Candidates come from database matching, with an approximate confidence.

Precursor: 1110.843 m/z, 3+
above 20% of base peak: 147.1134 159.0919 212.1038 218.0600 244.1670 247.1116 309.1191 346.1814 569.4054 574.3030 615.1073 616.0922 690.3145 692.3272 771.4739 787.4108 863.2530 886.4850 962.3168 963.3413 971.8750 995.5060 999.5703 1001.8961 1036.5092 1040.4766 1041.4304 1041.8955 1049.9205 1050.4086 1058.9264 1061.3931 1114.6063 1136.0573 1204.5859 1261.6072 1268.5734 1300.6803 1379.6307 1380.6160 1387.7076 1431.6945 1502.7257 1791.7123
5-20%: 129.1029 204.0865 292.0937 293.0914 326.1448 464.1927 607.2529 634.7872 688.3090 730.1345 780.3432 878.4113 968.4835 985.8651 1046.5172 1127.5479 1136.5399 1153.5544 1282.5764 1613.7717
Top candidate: HDQHYVM(+15.99)ILDPGISNSQPPGSYWPFDEGK
Conf.: 0.90
Elemental formula: C150H212N38O47S | Cleavages seen: 10 of 28 | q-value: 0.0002 | From protein: Lysosomal alpha-glucosidase isoform X1 (gaa2, A0A8M3AXU8) | Taxon: Danio rerio | Order taken from the database: H1-V6, P11-Q17, P19-Y22, P24-G28
Peak annotations: 147.1134 is y1, 692.3272 is y6, 878.4113 is y7, 1282.5764 is y11, 1379.6307 is y12, 690.3145 is y12++, 780.3432 is b6, 464.1927 is b7++, 1040.4766 is b8, 1153.5544 is b9, 1268.5734 is b10, 634.7872 is b10++, 129.1029 is y1-H2O, 688.3090 is PPGSYW internal, 159.0919 is Imm-W

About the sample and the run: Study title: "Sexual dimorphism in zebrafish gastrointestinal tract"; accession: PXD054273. Sample source (organism): Danio rerio. The sample: material: gastrointestinal tract. The digesting enzyme was trypsin. Setup: Q Exactive HF, HCD.